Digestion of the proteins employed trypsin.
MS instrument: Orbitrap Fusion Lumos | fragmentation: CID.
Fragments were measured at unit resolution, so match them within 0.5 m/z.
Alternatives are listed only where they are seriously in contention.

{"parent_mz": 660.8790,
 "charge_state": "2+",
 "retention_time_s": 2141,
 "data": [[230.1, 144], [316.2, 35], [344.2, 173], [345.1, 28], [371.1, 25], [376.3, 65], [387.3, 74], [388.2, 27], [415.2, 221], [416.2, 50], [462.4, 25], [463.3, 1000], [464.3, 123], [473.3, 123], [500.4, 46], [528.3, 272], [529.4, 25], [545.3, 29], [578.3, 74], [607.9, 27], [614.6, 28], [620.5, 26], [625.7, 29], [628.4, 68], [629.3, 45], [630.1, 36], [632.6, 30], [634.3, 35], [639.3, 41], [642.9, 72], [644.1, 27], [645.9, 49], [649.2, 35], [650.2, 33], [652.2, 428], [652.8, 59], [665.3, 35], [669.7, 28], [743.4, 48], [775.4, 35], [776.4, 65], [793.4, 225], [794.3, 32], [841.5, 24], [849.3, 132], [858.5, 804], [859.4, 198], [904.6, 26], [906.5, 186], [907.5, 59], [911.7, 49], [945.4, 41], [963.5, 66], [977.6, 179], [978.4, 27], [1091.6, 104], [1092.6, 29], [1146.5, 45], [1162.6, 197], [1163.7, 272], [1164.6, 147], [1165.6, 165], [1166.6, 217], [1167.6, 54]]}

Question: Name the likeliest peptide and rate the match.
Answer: (tmt)-NALQSDSK(tmt) [almost certain, 99%]

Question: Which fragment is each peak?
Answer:
463.3  y2
858.5  b6
652.2  prec-18^2
528.3  b3
793.4  y5
415.2  b2
859.4  b6 13C
906.5  y6
977.6  y7
344.2  b1
464.3  y2 13C
578.3  y3
387.3  a2
628.4  a4
376.3  y1
776.4  y5-17
907.5  y6 13C
416.2  b2 13C
743.4  b5
500.4  a3
639.3  b4-17
945.4  b7
775.4  y5-18
316.2  a1
665.3  y4
794.3  y5 13C
978.4  y7 13C
529.4  b3 13C
841.5  b6-17

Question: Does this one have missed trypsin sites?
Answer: None were missed.

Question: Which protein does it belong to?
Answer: Dystonin (Dst, Q91ZU6), residues 409 to 416.

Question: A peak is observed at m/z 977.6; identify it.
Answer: The identity of the m/z 977.6 peak is y7: the last 7 residues (ALQSDSK), charge 1+.

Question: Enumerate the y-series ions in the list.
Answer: y1, y2, y3, y4, y5, y6 and y7.